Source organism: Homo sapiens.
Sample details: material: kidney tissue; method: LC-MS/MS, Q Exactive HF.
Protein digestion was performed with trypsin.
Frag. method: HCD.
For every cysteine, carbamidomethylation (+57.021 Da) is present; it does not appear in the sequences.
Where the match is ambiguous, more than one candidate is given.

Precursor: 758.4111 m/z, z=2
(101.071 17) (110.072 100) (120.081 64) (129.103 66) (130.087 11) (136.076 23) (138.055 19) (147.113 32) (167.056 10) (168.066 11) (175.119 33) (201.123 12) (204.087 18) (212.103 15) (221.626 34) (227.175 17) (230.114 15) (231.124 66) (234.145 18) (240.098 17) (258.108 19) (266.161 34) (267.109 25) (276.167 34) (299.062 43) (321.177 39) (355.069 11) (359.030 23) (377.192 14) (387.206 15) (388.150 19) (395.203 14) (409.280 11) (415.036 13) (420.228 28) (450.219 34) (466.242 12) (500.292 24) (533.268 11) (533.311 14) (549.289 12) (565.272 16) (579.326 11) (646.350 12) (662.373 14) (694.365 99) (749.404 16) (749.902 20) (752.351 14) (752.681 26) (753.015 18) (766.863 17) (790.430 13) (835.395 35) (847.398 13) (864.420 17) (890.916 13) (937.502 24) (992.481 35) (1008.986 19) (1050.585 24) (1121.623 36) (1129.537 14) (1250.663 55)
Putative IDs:
- KHEALFQLVESSK (very strong, 99%)
Formula: C68H110N18O21 | Error: -1.1 ppm | Intensity explained: 51% | Cleavages seen: 12 of 12 | Protein's organism: Homo sapiens | Residues the ladder does not order: none
Peaks accounted for: 110.072 [imm(H)]; 694.365 [y_12^2+]; 129.103 [y_1-H2O]; 120.081 [imm(F)]; 1250.663 [y_11]; 321.177 [y_3]; 1121.623 [y_10]; 450.219 [y_4]; 266.161 [b_2]; 147.113 [y_1]; 267.109 [int(HE)]; 937.502 [y_8]; 1050.585 [y_9]; 749.902 [p-NH3^2+]; 234.145 [y_2]; 101.071 [imm(Q)]; 749.404 [p-H2O^2+]; 387.206 [y_7-NH3^2+]; 377.192 [b_3-H2O]; 395.203 [b_3]; 662.373 [y_6]; 790.430 [y_7]; 466.242 [b_4]; 549.289 [y_5]; 130.087 [y_1-NH3]; 579.326 [b_5]